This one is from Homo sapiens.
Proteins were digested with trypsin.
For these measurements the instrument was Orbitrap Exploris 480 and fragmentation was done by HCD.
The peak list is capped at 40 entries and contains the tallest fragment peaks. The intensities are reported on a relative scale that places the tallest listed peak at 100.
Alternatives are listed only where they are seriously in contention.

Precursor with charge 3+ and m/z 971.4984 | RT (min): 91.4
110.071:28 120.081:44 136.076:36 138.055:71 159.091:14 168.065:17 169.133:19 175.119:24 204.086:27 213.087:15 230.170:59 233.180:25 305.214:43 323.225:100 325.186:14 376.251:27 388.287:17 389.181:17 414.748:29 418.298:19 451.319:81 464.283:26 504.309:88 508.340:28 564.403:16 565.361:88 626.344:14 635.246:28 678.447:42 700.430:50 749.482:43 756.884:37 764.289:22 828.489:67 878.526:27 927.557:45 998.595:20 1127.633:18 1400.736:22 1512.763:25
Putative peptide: [TMTpro]-AQPVQVAEGSEPDGFW[Dioxidation]EALGGK[TMTpro] (prob. 0.85); else anything else (prob. 0.15)
Mods: a TMTpro tag on the N-terminus, dioxidation on W16 and a TMTpro tag on K22 | Molecular formula: C117[13C]14H200N28[15N]4O42 | Cleavages seen: 14 of 21 | Protein: Gelsolin (GSN, P06396) | Location: 627-648 | Protein's organism: Homo sapiens | Observed mass: 2911.473 Da
Labelled peaks: immonium F = 120.081; immonium W = 159.091; PD internal = 213.087; cleaved tag = 305.214; QPV internal = 325.186; b1+ = 376.251; y1+ = 451.319; b2+ = 504.309; y2+ = 508.340; y3+ = 565.361; PDGFW[Dioxidation] internal = 635.246; y4+ = 678.447; b4+ = 700.430; y5+ = 749.482; y11++ = 756.884; PDGFW[Dioxidation]E internal = 764.289; b5+ = 828.489; y6+ = 878.526; b6+ = 927.557; b7+ = 998.595; b8+ = 1127.633; b11+ = 1400.736; y11+ = 1512.763